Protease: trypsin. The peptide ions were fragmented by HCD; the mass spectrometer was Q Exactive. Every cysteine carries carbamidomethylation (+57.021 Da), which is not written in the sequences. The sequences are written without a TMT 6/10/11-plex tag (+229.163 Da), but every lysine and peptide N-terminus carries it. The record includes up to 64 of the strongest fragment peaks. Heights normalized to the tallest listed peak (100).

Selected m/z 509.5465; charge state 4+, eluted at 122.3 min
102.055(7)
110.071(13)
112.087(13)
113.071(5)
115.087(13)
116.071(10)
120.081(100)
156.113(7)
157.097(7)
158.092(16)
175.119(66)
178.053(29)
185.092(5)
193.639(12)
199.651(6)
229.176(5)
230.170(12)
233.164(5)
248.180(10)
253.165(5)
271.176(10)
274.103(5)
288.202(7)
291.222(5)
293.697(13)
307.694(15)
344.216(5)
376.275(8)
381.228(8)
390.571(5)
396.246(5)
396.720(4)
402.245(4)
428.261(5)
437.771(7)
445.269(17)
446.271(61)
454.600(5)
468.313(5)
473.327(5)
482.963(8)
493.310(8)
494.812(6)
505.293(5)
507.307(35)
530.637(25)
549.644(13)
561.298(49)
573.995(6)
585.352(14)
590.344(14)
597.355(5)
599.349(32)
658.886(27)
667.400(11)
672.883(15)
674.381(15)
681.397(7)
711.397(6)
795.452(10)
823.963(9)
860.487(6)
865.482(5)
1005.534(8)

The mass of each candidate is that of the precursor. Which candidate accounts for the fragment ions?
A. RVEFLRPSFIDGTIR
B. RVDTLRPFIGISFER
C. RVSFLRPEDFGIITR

(A)
Matched b and y ions stand at 18 for A, 2 for B and 5 for C.

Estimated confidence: 99%
Fragment assignments:
- 175.12: y1
- 288.20: y2
- 446.27: y4
- 561.30: y5
- 674.38: y6
- 1005.53: y9
- 711.40: y12^2
- 193.64: b1^2
- 307.69: b3^2
- 381.23: b4^2
- 437.77: b5^2
- 344.22: b6^3
- 681.40: b9^2
- 454.60: b9^3
- 795.45: b11^2
- 530.64: b11^3
- 823.96: b12^2
- 549.64: b12^3
- 158.09: y1-NH3
- 271.18: y2-NH3
- 428.26: y4-H2O
- 468.31: b2-NH3
- 597.36: b3-NH3
- 507.31: b6-NH3^2
- 599.35: b8-NH3^2
- 672.88: b9-NH3^2
- 865.48: b13-H2O^2
- 505.29: precursor-NH3^4
- 157.10: PS-CO internal
- 185.09: PS internal
- 274.10: DGT internal
- 102.06: immonium E
- 112.09: immonium R-NH3
- 120.08: immonium F
- 230.17: whole tag